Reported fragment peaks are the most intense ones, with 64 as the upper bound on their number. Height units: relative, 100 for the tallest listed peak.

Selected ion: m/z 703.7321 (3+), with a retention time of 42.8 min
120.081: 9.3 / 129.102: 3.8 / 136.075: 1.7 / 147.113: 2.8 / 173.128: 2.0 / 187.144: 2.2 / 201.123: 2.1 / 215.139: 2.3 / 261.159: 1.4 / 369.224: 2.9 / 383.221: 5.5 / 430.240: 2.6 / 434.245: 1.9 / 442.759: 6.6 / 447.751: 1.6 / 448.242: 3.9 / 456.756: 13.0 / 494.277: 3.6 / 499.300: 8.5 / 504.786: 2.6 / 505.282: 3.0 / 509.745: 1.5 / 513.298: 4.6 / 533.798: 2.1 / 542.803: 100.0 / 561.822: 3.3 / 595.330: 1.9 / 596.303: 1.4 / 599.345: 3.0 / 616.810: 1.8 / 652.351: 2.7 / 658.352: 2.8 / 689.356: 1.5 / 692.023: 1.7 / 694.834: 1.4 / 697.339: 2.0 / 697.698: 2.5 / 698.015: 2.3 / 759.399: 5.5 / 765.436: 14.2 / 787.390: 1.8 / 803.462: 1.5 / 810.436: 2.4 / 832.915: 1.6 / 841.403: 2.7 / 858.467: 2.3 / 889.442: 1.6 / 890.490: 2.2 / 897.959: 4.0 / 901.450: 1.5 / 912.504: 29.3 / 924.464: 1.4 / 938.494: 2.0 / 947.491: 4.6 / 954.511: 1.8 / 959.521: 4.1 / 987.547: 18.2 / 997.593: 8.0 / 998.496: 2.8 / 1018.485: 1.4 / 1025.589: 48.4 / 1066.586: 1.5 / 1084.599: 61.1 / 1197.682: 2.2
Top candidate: PRNINGLFLPPSSNITLQK 99%
PTMs: none
Formula: C95H157N27O27
Calculated mass: 2108.1742 Da
Matched intensity: 81%
Peak assignments: 120.081: immonium F | 129.102: y(1)-H2O+ | 147.113: y(1)+ | 187.144: int. IT-CO | 215.139: int. IT | 261.159: int. LF | 383.221: b(7)++ | 447.751: b(8)-H2O++ | 448.242: b(8)-NH3++ | 456.756: b(8)++ | 494.277: y(9)++ | 504.786: b(9)-NH3++ | 505.282: b(9)-NH3++ 13C | 513.298: b(9)++ | 533.798: y(10)-H2O++ | 542.803: y(10)++ | 561.822: b(10)++ | 595.330: b(5)+ | 596.303: int. PPSSNI | 599.345: y(11)++ | 652.351: b(6)+ | 765.436: b(7)+ | 803.462: y(7)+ | 890.490: y(8)+ | 912.504: b(8)+ | 987.547: y(9)+ | 997.593: a(9)+ | 1025.589: b(9)+ | 1066.586: y(10)-H2O+ | 1084.599: y(10)+ | 1197.682: y(11)+

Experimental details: Sample details: run type: standard. Spectra were acquired by HCD fragmentation. Origin: chemical peptide synthesis.